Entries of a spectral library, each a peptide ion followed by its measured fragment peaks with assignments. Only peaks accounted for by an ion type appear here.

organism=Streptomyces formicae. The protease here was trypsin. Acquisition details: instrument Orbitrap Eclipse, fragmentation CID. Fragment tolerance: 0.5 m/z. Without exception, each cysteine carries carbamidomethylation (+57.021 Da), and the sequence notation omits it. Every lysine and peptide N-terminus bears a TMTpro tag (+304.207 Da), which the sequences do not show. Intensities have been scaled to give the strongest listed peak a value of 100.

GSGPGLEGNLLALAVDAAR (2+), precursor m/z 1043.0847
[
317.23   17 (y3)
362.28   8 (b1)
432.17   11 (y4)
449.20   16 (b2)
506.28   21 (b3)
531.37   9 (y5)
602.34   28 (y6)
660.41   15 (b5)
715.47   28 (y7)
745.38   15 (a6)
773.47   38 (b6)
786.48   41 (y8)
899.52   30 (y9)
902.51   64 (b7)
959.57   6 (b8)
1012.61   17 (y10)
1034.05   11 (precursor-H2O++)
1073.50   22 (b9)
1126.67   7 (y11)
1158.56   6 (a10)
1183.70   100 (y12)
1184.61   18 (y12 isotope)
1186.65   30 (b10)
1294.71   6 (y13-H2O)
1299.78   52 (b11)
1312.71   59 (y13)
1370.76   47 (b12)
1425.79   17 (y14)
1482.84   10 (y15)
1483.83   50 (b13)
1484.82   8 (b13 isotope)
1554.82   19 (b14)
1579.87   60 (y16)
1580.81   14 (y16 isotope)
1636.91   41 (y17)
1653.95   19 (b15)
1723.93   28 (y18)
1768.96   65 (b16)
1769.86   6 (b16 isotope)
1911.05   17 (b18)
1911.98   6 (b18 isotope)
]
Confidence: 99%

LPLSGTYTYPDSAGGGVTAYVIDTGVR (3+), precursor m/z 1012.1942
[
418.31   21 (b1)
432.25   9 (y4)
547.33   30 (y5)
548.23   10 (y5 isotope)
569.43   9 (b8++)
628.50   10 (b3)
642.34   29 (y6-H2O)
660.38   35 (y6)
661.37   18 (y6 isotope)
759.43   23 (y7)
760.42   10 (y7 isotope)
864.45   14 (b14++)
867.87   12 (y18++)
873.48   11 (b6)
921.89   15 (b16++)
922.47   47 (y8)
923.54   29 (y8 isotope)
971.46   18 (b17++)
993.50   18 (y9)
994.55   13 (y9 isotope)
1000.46   9 (y20++)
1036.58   15 (b7)
1048.49   42 (b19-H2O++)
1094.55   42 (y10)
1095.63   24 (y10 isotope)
1137.66   21 (b8)
1188.57   40 (b21++)
1245.14   32 (b22++)
1251.73   11 (y25-H2O++)
1300.71   100 (b9)
1301.72   73 (b9 isotope)
1353.16   24 (b24++)
1364.71   11 (y14)
1431.15   20 (b26++)
1734.87   20 (y18)
]
Confidence: 99%

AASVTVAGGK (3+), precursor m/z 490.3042
[
318.67   3 (y4++)
408.22   25 (b6-H2O++)
417.25   30 (b6++)
451.35   12 (y1)
452.75   100 (b7++)
472.28   4 (b8-H2O++)
481.30   58 (b8++)
508.35   27 (y2)
509.30   4 (y2 isotope)
509.79   17 (b9++)
565.34   60 (y3)
566.41   8 (y3 isotope)
636.40   14 (y4)
637.33   3 (y4 isotope)
]
Confidence: 99%

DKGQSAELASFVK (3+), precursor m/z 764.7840
[
420.24   20 (b1)
451.31   91 (y1)
452.35   19 (y1 isotope)
550.37   100 (y2)
551.39   44 (y2 isotope)
598.27   17 (b6++)
662.86   73 (b7++)
697.52   68 (y3)
698.50   28 (y3 isotope)
719.40   82 (b8++)
754.90   80 (b9++)
784.49   100 (y4)
785.44   49 (y4 isotope)
798.43   33 (b10++)
855.51   53 (y5)
856.52   32 (y5 isotope)
871.99   31 (b11++)
921.99   64 (b12++)
937.52   20 (y12++)
968.60   26 (y6)
969.62   17 (y6 isotope)
]
Confidence: 99%

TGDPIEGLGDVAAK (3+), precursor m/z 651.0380
[
451.30   100 (y1)
452.28   24 (y1 isotope)
487.71   8 (b7++)
504.32   8 (y2-H2O)
522.39   91 (y2)
523.33   26 (y2 isotope)
544.31   29 (b8++)
550.35   4 (a3)
575.41   11 (y3-H2O)
578.27   4 (b3)
593.41   75 (y3)
594.43   35 (y3 isotope)
630.80   17 (b10++)
680.35   100 (b11++)
692.48   6 (y4)
715.36   61 (b12++)
751.38   92 (b13++)
788.43   11 (b5)
807.53   4 (y5)
864.45   3 (y6)
917.43   8 (b6)
918.50   5 (b6 isotope)
974.52   7 (b7)
975.42   4 (b7 isotope)
1259.65   4 (b10)
]
Confidence: 99%

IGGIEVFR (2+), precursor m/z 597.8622
[
305.19   29 (y2-NH3)
390.31   23 (a1)
404.23   11 (y3-NH3)
418.29   69 (b1)
421.27   58 (y3)
475.29   15 (b2)
532.33   25 (b3)
588.83   92 (precursor-H2O++)
645.44   17 (b4)
774.48   99 (b5)
777.43   100 (y7)
778.33   12 (y7 isotope)
873.58   66 (b6)
1020.58   50 (b7)
]
Confidence: 99%